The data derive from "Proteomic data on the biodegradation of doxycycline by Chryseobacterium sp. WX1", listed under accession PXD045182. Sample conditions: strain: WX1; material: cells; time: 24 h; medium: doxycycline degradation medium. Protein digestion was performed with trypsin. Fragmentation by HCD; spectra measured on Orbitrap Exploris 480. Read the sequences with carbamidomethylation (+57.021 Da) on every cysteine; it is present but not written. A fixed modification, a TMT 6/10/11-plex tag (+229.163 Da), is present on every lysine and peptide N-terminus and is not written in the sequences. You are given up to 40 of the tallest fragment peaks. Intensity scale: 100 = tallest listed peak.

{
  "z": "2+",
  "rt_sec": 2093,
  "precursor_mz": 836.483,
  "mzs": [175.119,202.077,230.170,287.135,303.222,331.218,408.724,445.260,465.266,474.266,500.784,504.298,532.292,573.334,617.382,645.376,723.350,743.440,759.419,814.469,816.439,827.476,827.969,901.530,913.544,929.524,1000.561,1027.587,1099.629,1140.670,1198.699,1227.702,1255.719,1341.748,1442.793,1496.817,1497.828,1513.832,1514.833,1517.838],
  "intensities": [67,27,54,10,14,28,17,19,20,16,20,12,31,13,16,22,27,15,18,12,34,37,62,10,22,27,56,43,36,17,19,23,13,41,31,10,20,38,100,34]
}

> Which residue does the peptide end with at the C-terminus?
R = arginine.

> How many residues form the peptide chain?
Its length is 14 residues.

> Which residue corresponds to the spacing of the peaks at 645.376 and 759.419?
The interval measures 114.043 and matches asparagine (N), residue mass 114.043.

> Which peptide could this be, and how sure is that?
* TNSINGLAVVGLER (0.99)

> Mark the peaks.
y1 = 175.119 | y4 = 474.266 | y5 = 573.334 | y7 = 743.440 | y9 = 913.544 | y10 = 1027.587 | y11 = 1140.670 | y12 = 1227.702 | y13 = 1341.748 | b1 = 331.218 | b2 = 445.260 | b3 = 532.292 | b4 = 645.376 | b5 = 759.419 | b6 = 816.439 | b7 = 929.524 | b8 = 1000.561 | b9 = 1099.629 | b10 = 1198.699 | b11 = 1255.719 | y2-NH3 = 287.135 | a1 = 303.222 | a3 = 504.298 | a4 = 617.382 | a7 = 901.530 | prec-H2O++ = 827.476 | prec-NH3++ = 827.969 | cleaved tag = 230.170

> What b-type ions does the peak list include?
b1, b2, b3, b4, b5, b6, b7, b8, b9, b10 and b11.

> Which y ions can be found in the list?
y1, y4, y5, y7, y9, y10, y11, y12 and y13.

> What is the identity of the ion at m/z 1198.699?
The peak at m/z 1198.699 belongs to b10, i.e. the first 10 residues (TNSINGLAVV), charge 1+.